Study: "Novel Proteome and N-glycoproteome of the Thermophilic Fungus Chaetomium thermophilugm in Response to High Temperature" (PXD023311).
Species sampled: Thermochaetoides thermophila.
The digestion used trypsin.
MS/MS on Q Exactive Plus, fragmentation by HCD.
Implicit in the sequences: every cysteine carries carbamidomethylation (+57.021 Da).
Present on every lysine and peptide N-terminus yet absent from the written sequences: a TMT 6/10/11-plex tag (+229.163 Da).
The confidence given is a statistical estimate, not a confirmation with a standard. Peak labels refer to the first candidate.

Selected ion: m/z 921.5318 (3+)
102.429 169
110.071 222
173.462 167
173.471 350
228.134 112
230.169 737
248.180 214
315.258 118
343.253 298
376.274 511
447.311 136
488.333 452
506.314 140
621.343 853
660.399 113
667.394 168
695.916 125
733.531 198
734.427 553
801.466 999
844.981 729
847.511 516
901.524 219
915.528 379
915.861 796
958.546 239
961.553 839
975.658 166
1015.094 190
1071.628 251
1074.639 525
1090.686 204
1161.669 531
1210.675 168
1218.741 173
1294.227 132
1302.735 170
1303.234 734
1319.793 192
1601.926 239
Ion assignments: 376.274 y_1 +K; 733.531 y_2 +K; 975.658 y_4 +EI; 488.333 y_4++; 1090.686 y_5 +D; 1218.741 y_6 +Q; 1319.793 y_7 +T; 660.399 y_7++; 695.916 y_8++ +A; 1601.926 y_10 +PN; 801.466 y_10++; 844.981 y_11++ +S; 901.524 y_12++ +I; 958.546 y_13++ +N; 1015.094 y_14++ +L; 1071.628 y_15++ +L; 1210.675 y_17++ +YD; 343.253 b_1 +L; 506.314 b_2 +Y; 621.343 b_3 +D; 734.427 b_4 +L; 847.511 b_5 +L; 961.553 b_6 +N; 1074.639 b_7 +I; 1161.669 b_8 +S; 315.258 a_1; 915.528 precursor-H2O+++; 915.861 precursor-NH3+++; 228.134 internal LN; 230.169 intact tag
Candidate peptides:
- LYDLLNISPNATQDEIKK | high, 99%
Theoretical neutral mass: 2761.5834 Da
Share of listed intensity explained: 82%
Cleavages seen: 15 of 17
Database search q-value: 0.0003
Protein: J domain-containing protein (CTHT_0065710, G0SGB3)
Residues: 7-24
Taxon: Chaetomium thermophilum
Stretches of unproven order: P9-N10, E15-I16